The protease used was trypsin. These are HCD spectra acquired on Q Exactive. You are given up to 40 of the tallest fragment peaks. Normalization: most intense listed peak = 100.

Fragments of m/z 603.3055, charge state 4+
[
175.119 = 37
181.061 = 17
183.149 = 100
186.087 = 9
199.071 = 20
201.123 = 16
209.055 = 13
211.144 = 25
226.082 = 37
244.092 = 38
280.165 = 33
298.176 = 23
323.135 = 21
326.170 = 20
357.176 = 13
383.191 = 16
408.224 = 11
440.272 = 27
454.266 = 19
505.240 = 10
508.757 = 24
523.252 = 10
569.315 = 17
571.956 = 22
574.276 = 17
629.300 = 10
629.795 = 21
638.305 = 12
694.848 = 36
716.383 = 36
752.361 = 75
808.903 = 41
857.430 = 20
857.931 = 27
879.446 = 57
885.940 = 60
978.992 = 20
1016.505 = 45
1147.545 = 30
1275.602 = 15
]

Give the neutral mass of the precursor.
2409.193 Da, the result of (m/z minus 1.00728) times 4.

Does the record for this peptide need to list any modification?
Modifications to report: none.

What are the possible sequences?
ENPISVGPLDLQMHYFEHKR
How sure: almost certain

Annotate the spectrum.
175.119  y1 +R
440.272  y3 +HK
569.315  y4 +E
716.383  y5 +F
879.446  y6 +Y
1016.505  y7 +H
508.757  y7(2+)
1147.545  y8 +M
574.276  y8(2+)
1275.602  y9 +Q
638.305  y9(2+)
694.848  y10(2+) +L
752.361  y11(2+) +D
808.903  y12(2+) +L
857.430  y13(2+) +P
571.956  y13(3+)
885.940  y14(2+) +G
978.992  y16(2+) +SV
244.092  b2 +EN
629.300  y9-H2O(2+)
629.795  y9-NH3(2+)
226.082  b2-H2O
323.135  b3-H2O
523.252  b5-H2O
183.149  int PI-CO
201.123  int IS
211.144  int PI
280.165  int PIS-H2O
298.176  int PIS
326.170  int PLD
357.176  int DLQ
383.191  int GPLD
454.266  int PISVG
857.931  y13(2+) 13C

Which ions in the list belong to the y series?
y1, y3, y4, y5, y6, y7, y8, y9, y10, y11, y12, y13, y14 and y16.

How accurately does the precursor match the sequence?
Expected m/z 603.3048; deviation +1.2 ppm.

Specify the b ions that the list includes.
b2.